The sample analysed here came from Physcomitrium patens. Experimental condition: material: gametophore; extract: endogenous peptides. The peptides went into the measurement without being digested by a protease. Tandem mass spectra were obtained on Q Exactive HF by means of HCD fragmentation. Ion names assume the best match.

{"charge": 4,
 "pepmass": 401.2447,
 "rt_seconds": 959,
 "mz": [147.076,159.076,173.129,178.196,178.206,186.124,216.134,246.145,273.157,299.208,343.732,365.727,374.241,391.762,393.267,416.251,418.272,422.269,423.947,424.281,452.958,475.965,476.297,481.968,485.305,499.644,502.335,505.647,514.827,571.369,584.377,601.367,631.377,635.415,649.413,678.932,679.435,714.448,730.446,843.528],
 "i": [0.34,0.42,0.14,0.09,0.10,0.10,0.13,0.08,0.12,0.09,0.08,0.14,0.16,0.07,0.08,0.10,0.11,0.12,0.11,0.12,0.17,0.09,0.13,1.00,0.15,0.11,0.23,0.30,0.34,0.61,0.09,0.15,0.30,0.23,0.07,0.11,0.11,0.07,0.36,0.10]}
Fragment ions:
147.08,y1
159.08,b2
186.12,GK internal
216.13,SK internal
246.15,y2
299.21,KLG internal
365.73,y6(2+)
374.24,y3
416.25,SSKL internal
422.27,y7(2+)
423.95,y11(3+)
424.28,y11(3+) 13C
452.96,y12(3+)
481.97,y13(3+)
485.31,y4-NH3
502.34,y4
505.65,y14(3+)
514.83,y9(2+)
571.37,y10(2+)
631.38,y5
635.42,y11(2+)
678.93,y12(2+)
679.44,y12(2+) 13C
730.45,y6
843.53,y7
Assignment: SASSKLGKIVEKKVQ
Reliability: almost certain
PTMs: none | Chemical formula: C70H128N20O22 | Monoisotopic mass: 1600.9512 Da | Matched intensity: 80% | Bonds covered: 13 of 14 | Organism: Physcomitrium patens | Order taken from the database: G7-K8